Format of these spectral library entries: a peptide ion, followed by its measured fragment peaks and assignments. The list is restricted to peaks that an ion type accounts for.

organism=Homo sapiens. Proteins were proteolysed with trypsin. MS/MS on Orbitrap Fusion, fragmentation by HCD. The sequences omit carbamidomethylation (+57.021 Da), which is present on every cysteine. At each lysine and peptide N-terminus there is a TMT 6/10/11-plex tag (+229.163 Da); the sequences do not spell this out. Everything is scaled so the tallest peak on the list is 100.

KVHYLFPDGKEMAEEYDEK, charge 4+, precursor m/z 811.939
    (230.170,30%) [tag ion]
    (343.752,11%) [b2^2]
    (376.275,18%) [y1]
    (412.281,67%) [b3^2]
    (493.813,62%) [b4^2]
    (505.318,34%) [y2]
    (550.355,69%) [b5^2]
    (587.426,7%) [b1]
    (620.346,17%) [y3]
    (623.889,61%) [b6^2]
    (729.930,18%) [b8^2]
    (735.424,8%) [b13^3]
    (778.435,9%) [b14^3]
    (783.410,15%) [y4]
    (807.434,8%) [p-H2O^4]
    (807.689,15%) [p-NH3^4]
    (807.943,17%) [p-NH3^4+i]
    (821.450,8%) [b15^3]
    (823.554,7%) [b3]
    (893.952,54%) [y11^2]
    (912.453,13%) [y5]
    (914.148,18%) [b17^3]
    (951.462,8%) [y12^2]
    (999.990,100%) [y13^2]
    (1041.496,10%) [y6]
    (1073.523,42%) [y14^2]
    (1112.533,11%) [y7]
    (1130.069,24%) [y15^2]
    (1211.599,17%) [y16^2]
    (1243.570,10%) [y8]
    (1246.772,9%) [b6]
    (1280.125,8%) [y17^2]
How sure: very strong

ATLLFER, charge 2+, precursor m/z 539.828
    (102.055,4%) [E immonium]
    (112.087,6%) [R-NH3 immonium]
    (120.081,33%) [F immonium]
    (158.092,14%) [y1-NH3]
    (175.119,100%) [y1]
    (230.170,32%) [tag ion]
    (249.123,5%) [int FE-CO]
    (273.212,8%) [a1]
    (277.118,8%) [int FE]
    (287.135,12%) [y2-NH3]
    (301.207,16%) [b1]
    (304.161,3%) [y2]
    (402.255,15%) [b2]
    (434.203,10%) [y3-NH3]
    (451.229,5%) [y3]
    (487.343,7%) [a3]
    (515.339,49%) [b3]
    (530.822,12%) [p-H2O^2]
    (564.314,5%) [y4]
    (600.431,6%) [a4]
    (628.424,88%) [b4]
    (677.398,8%) [y5]
    (747.497,7%) [a5]
    (775.492,40%) [b5]
    (778.451,21%) [y6]
    (876.542,9%) [a6]
    (904.538,39%) [b6]
How sure: very strong

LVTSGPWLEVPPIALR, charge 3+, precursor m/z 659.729
    (102.055,5%) [E immonium]
    (159.092,25%) [W immonium]
    (175.119,8%) [y1]
    (230.170,13%) [tag ion]
    (243.134,7%) [int LE]
    (256.144,5%) [int PW-CO]
    (284.139,6%) [int PW]
    (285.192,6%) [y5^2]
    (333.718,13%) [y6^2]
    (343.254,14%) [b1]
    (442.323,8%) [b2]
    (543.371,7%) [b3]
    (630.405,9%) [b4]
    (649.408,8%) [y6-NH3]
    (666.430,100%) [y6]
    (669.416,6%) [b5-H2O]
    (687.425,58%) [b5]
    (765.498,19%) [y7]
    (894.540,25%) [y8]
    (942.561,12%) [a7]
    (970.558,38%) [b7]
    (1007.627,10%) [y9]
    (1083.642,6%) [b8]
    (1212.684,12%) [b9]
How sure: very strong